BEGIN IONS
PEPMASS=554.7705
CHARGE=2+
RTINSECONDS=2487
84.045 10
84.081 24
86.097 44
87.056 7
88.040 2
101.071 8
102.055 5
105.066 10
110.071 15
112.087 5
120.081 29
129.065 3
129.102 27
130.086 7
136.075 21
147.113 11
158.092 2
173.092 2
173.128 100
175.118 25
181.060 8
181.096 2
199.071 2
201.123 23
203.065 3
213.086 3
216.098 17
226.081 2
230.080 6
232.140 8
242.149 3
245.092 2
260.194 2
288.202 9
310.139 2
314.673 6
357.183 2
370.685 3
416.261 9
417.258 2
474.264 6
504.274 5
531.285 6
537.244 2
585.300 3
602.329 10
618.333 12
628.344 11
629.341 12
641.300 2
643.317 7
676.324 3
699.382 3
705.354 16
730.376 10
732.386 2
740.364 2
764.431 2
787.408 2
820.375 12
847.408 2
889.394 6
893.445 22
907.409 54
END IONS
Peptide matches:
#1 SQYQQLEGR, 0.90
Elemental formula: C46H73N15O17
Calculated monoisotopic mass: 1107.5309 Da
Mass error: -4.0 ppm
Explained intensity: 29%
Cleavages seen: 6 of 8
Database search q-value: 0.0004
Species: Saccharomyces cerevisiae
Observed mass: 1107.526 Da
Stretches of unproven order: S1-Q2, L6-E7
Labelled peaks: 84.045 immonium E-H2O; 86.097 immonium L/I; 101.071 immonium Q; 102.055 immonium E; 112.087 immonium R-NH3; 136.075 immonium Y; 158.092 y1-NH3; 175.118 y1; 199.071 b2-NH3; 216.098 b2; 232.140 y2; 357.183 y6-NH3++; 474.264 y4; 585.300 y5-NH3; 602.329 y5; 730.376 y6; 893.445 y7
Apparently also in the isolation window: SLSDSNSELR (2+), giving 201.123 b2; 288.202 y2; 504.274 y4; 705.354 y6; 820.375 y7; 907.409 y8

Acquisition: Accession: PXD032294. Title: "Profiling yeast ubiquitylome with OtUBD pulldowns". The sample originates from Saccharomyces cerevisiae. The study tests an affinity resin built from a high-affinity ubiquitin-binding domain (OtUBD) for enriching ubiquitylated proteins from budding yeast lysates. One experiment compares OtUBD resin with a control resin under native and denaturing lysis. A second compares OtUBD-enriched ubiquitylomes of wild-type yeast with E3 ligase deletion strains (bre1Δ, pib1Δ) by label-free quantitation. Sample conditions: material: whole cell lysate, affinity pulldown eluate; medium: YPD; time: mid-exponential phase. The protease here was trypsin. Instrument: Q Exactive.